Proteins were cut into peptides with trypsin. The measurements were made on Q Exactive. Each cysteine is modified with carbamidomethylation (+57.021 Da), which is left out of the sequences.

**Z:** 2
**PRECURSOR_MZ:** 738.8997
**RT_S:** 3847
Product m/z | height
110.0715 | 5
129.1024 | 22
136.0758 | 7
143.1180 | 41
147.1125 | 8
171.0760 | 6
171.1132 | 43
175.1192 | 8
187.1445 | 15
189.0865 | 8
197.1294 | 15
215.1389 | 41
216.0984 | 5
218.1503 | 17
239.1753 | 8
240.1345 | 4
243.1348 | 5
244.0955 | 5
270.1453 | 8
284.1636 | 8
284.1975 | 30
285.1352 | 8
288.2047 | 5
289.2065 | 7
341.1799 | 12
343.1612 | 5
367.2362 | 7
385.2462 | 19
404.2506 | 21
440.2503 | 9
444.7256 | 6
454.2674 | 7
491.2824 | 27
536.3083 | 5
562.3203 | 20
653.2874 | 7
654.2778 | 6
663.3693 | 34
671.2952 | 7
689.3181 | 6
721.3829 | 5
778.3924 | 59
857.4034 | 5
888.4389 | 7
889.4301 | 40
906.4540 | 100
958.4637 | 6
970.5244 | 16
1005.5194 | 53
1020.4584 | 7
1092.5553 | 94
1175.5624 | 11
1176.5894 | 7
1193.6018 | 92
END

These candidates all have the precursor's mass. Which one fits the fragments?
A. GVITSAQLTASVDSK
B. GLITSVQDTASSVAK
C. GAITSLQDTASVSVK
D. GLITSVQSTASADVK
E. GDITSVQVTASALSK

It is B, GLITSVQDTASSVAK.

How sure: 99%
Peaks accounted for:
906.45 y(9)
1092.56 y(11)
1193.60 y(12)
778.39 y(8)
1005.52 y(10)
171.11 b(2)
215.14 internal IT
143.12 a(2)
889.43 y(9)-NH3
663.37 y(7)
284.20 b(3)
491.28 y(5)
129.10 y(1)-H2O
404.25 y(4)
562.32 y(6)
385.25 b(4)
218.15 y(2)
197.13 internal IT-H2O
187.14 internal IT-CO
189.09 internal TS
147.11 y(1)
888.44 y(9)-H2O
367.24 b(4)-H2O
454.27 b(5)-H2O
444.73 y(9)-H2O 2+
171.08 internal TS-H2O
216.10 internal QD-CO
343.16 internal VQD
244.10 internal QD